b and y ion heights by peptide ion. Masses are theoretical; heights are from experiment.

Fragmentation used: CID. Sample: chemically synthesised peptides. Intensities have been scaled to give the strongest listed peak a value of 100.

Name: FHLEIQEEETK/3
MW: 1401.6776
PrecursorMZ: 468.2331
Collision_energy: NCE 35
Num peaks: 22
147.113 2 y1
248.160 7 y2
285.135 2 b2
318.148 6 y5 2+
320.676 9 b5 2+
377.203 7 y3
382.177 28 y6 2+
384.706 80 b6 2+
398.219 3 b3
438.719 7 y7 2+
449.227 33 b7 2+
503.240 1 y8 2+
506.246 24 y4
513.748 5 b8 2+
527.261 29 b4
578.269 7 b9 2+
628.793 9 b10 2+
635.288 100 y5
640.345 39 b5
763.347 9 y6
768.404 9 b6
897.446 1 b7

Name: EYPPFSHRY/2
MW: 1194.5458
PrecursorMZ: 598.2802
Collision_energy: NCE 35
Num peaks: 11
293.113 1 b2
338.182 1 y2
403.701 4 y6 2+
452.227 100 y7 2+
475.241 1 y3
507.743 2 b8 2+
533.759 3 y8 2+
562.273 4 y4
709.342 1 y5
806.394 7 y6
903.447 5 y7

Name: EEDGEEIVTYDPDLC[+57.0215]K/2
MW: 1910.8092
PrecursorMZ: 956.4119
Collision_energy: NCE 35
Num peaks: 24
307.143 3 y2
420.228 3 y3
431.141 2 b4
560.183 3 b5
632.307 46 y5
689.226 5 b6
747.334 59 y6
769.856 1 y13 2+
802.310 22 b7
827.369 3 y14 2+
891.891 1 y15 2+
901.379 37 b8
910.398 32 y7
1002.426 10 b9
1011.445 100 y8
1110.514 59 y9
1165.490 18 b10
1223.598 14 y10
1280.516 18 b11
1352.640 9 y11
1492.596 1 b13
1538.704 2 y13
1605.680 3 b14
1765.711 2 b15

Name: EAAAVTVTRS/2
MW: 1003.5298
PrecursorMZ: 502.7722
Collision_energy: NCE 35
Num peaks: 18
201.087 7 b2
262.151 8 y2
272.124 5 b3
331.695 2 y6 2+
343.161 9 b4
363.199 23 y3
402.732 9 y8 2+
438.251 2 y9 2+
442.230 29 b5
450.251 100 b9 2+
462.267 23 y4
543.277 5 b6
563.315 86 y5
642.346 5 b7
662.383 33 y6
733.420 10 y7
743.393 3 b8
804.457 6 y8

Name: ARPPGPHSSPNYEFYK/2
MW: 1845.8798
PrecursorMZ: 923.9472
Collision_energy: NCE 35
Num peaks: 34
310.176 2 y2
325.198 7 b3
400.712 2 b8 2+
422.251 6 b4
457.245 22 y3
492.754 13 b10 2+
524.243 6 y8 2+
549.776 4 b11 2+
567.759 4 y9 2+
586.287 4 y4
631.307 7 b12 2+
636.288 9 y10 2+
684.815 4 y11 2+
695.829 59 b13 2+
713.384 19 b7
749.350 22 y5
761.852 7 y13 2+
769.363 48 b14 2+
800.416 28 b8
810.378 30 y14 2+
850.894 100 b15 2+
863.393 11 y6
887.448 57 b9
888.429 44 y15 2+
960.446 19 y7
1047.478 20 y8
1098.544 7 b11
1134.510 11 y9
1261.607 7 b12
1368.622 2 y11
1390.650 41 b13
1537.718 22 b14
1619.749 24 y14
1700.782 6 b15